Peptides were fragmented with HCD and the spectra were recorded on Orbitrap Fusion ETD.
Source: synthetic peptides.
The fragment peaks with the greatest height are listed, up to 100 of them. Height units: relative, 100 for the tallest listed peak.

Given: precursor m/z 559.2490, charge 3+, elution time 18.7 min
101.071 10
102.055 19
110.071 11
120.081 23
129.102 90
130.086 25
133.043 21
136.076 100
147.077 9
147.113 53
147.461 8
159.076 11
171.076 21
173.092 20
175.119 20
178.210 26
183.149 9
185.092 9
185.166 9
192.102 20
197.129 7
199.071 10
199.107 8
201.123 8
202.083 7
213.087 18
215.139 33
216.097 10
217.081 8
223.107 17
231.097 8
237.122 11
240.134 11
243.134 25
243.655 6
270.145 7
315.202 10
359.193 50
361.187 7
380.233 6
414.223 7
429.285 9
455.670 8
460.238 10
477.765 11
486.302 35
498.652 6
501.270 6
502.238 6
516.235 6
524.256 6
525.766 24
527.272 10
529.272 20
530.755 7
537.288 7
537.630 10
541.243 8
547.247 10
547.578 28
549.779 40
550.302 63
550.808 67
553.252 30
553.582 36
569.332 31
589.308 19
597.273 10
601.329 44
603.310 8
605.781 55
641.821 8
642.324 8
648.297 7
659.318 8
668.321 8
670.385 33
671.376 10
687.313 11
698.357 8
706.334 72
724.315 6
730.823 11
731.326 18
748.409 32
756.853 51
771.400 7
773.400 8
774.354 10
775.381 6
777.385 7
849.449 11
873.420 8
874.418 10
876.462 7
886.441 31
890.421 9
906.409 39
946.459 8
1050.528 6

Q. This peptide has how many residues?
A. 15 amino acid residues.

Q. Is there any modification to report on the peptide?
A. Yes, it bears carbamidomethylation on C5.

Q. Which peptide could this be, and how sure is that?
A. QSSYC[Carbamidomethyl]SNTFDGPGKK (99%)

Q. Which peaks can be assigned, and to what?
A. 101.071: a1; 120.081: F immonium; 129.102: y1-H2O; 130.086: y1-NH3; 133.043: C(cam) immonium; 136.076: Y immonium; 147.113: y1; 199.071: b2-NH3; 215.139: y4++; 216.097: b2; 243.655: y5++; 315.202: y3-NH3; 429.285: y4; 486.302: y5; 525.766: y10++; 553.252: parent-H2O+++; 553.582: parent-NH3+++; 597.273: y11-NH3++; 601.329: y6; 605.781: y11++; 687.313: y12++; 730.823: y13++; 731.326: y13++ isotope; 748.409: y7; 774.354: y14++; 849.449: y8; 946.459: y9-NH3; 1050.528: y10

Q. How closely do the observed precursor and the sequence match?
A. With a calculated m/z of 559.2509, the error comes to -3.3 ppm.

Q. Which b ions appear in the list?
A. b2.

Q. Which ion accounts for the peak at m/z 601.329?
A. Peak at m/z 601.329, assigned y6: the last 6 residues (DGPGKK), charge 1+.